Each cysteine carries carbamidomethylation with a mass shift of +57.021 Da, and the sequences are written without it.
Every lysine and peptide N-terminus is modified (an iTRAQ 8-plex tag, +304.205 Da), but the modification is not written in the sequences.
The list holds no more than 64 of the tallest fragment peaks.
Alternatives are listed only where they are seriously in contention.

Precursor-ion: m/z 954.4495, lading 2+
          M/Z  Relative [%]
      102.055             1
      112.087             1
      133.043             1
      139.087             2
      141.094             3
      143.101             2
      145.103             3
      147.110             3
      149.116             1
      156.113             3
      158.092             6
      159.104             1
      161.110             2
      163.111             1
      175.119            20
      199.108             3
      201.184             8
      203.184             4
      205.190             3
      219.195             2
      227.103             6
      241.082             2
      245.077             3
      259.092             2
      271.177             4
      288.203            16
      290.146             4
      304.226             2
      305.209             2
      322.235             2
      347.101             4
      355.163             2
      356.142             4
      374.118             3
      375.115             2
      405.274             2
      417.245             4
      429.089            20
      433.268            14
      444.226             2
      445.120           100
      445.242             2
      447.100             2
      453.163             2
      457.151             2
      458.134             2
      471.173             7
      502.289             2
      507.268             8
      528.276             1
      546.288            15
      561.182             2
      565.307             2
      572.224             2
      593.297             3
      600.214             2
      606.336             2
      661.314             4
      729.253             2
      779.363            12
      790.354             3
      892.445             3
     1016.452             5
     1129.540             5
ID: QCADLPEEDEELR (prob. 99%)
Modifications: only the fixed ones; Chemical formula: C71[13C]7H126N21[15N]O31S; Error: -2.1 ppm; Intensity explained: 41%; Protein: Vacuolar protein sorting-associated protein 18 homolog (Vps18, F7F0E9); Precursor neutral mass: 1906.884 Da; Order not fixed by the main ion series: A3-D4, P6-E7
Interpreted peaks: 175.119: y1 | 288.203: y2 | 546.288: y4 | 433.268: b1 | 779.363: b4 | 471.173: int. PEED | 158.092: y1-NH3 | 1129.540: y9 | 1016.452: y8 | 347.101: int. CAD | 271.177: y2-NH3 | 417.245: y3 | 356.142: int. PEE | 661.314: y5 | 790.354: y6 | 892.445: b5 | 593.297: b2 | 374.118: int. EED | 405.274: a1 | 600.214: int. PEEDE | 565.307: a2 | 305.209: whole tag | 729.253: int. PEEDEE | 112.087: immonium R-NH3 | 133.043: immonium C(cam) | 528.276: y4-H2O | 102.055: immonium E

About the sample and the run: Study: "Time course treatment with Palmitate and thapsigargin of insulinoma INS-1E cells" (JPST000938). The sample was obtained from Rattus rattus. Recorded for this sample: material: INS-1E insulinoma cells; strain: INS-1E. Enzyme: trypsin. MS/MS on LTQ Orbitrap Velos, fragmentation by HCD.